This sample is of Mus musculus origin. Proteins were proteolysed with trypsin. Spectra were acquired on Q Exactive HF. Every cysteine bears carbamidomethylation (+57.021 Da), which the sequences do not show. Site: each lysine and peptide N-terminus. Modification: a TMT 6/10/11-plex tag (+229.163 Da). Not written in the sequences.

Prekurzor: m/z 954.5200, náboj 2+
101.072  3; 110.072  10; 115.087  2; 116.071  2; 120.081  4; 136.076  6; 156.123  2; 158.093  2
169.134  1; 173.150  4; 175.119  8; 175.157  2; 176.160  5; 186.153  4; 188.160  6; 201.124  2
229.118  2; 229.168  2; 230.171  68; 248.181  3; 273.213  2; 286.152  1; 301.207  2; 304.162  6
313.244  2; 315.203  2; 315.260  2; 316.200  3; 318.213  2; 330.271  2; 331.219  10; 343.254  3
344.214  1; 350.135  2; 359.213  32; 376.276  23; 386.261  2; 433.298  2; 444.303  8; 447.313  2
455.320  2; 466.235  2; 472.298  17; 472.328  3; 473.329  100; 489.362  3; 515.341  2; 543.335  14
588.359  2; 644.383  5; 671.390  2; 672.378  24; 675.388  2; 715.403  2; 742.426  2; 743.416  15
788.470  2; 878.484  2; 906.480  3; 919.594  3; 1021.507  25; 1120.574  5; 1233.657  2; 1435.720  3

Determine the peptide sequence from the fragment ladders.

The precursor m/z of 954.5200 at charge 2+ translates to a neutral mass of 1907.025 Da.

Take water plus a proton (19.018) as the start and read the y series from the C-terminus:
y1 376.276: +357.258 = K(+229.16)
y2 473.329: +97.053 = P
y3 588.359: +115.030 = D
y4 675.388: +87.029 = S
y5 788.470: +113.082 = L/I
End of the y ladder to MH+: 1119.56 = an open gap

Reading from the N-terminal end, the b series starts at a proton (1.007):
b1 359.213: +358.206 = E with the terminal +229.16
b2 472.298: +113.085 = L/I
b3 543.335: +71.037 = A
b4 672.378: +129.043 = E
b5 743.416: +71.038 = A
b6 906.480: +163.064 = Y
b7 1021.507: +115.027 = D
b8 1120.574: +99.067 = V
b9 1233.657: +113.083 = L/I
b11 1435.720: +202.063 = a gap that could be A + M, or D + S
Beyond the last b ion, up to the whole peptide (MH+, less water): 454.30 = a gap that could be K(+229.16) + P

Match = EIAEAYDVLSDPK, mass (calc.) = 1907.029 Da. Note that the steps do not separate L from I.

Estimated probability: 0.90
Peak assignments: y1 = 376.28, y2 = 473.33, y3 = 588.36, y4 = 675.39, y5 = 788.47, b1 = 359.21, b2 = 472.30, b3 = 543.34, b4 = 672.38, b5 = 743.42, b6 = 906.48, b7 = 1021.51, b8 = 1120.57, b9 = 1233.66, b11 = 1435.72, y2-H2O = 455.32, a1 = 331.22, a2 = 444.30, a3 = 515.34, a4 = 644.38, a6 = 878.48, LS internal = 201.12, AYD internal = 350.14, Y immonium = 136.08, intact tag = 230.17